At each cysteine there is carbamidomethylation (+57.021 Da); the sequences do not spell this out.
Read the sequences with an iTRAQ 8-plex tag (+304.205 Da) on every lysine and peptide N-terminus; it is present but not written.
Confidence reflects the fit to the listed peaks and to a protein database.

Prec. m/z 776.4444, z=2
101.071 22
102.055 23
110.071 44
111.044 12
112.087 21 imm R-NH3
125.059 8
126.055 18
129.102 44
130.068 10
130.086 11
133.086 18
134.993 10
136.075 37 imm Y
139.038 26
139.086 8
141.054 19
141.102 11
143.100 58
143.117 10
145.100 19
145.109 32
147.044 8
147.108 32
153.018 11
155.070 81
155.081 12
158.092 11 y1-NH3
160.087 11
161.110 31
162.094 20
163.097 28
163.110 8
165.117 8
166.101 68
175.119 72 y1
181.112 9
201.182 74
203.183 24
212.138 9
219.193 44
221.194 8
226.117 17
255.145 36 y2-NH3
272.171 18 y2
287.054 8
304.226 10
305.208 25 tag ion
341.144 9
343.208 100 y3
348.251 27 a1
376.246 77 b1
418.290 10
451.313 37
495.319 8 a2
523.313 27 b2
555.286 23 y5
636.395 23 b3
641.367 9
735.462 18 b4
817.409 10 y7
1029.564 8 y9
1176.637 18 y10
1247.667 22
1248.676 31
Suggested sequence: AFLVYVPDAPR (almost certain, 99%)
Mods: only the fixed ones; Molecular formula: C67[13C]7H114N17[15N]O18; Share of listed intensity explained: 35%; Backbone bonds with an ion: 8 of 10; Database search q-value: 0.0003; Precursor neutral mass: 1550.874 Da; Stretches of unproven order: Y5-V6, P7-D8

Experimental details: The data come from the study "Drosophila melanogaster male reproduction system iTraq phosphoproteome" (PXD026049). Organism: Drosophila melanogaster. Experimental condition: material: male reproductive system (testis, accessory gland, ejaculatory duct, ejaculatory bulb); extract: TiO2 phosphopeptide enrichment; mixed conditions: Wolbachia wMel-infected and uninfected males, 3 replicates each. The protease here was trypsin. MS2 spectra: HCD, acquired on Q Exactive HF.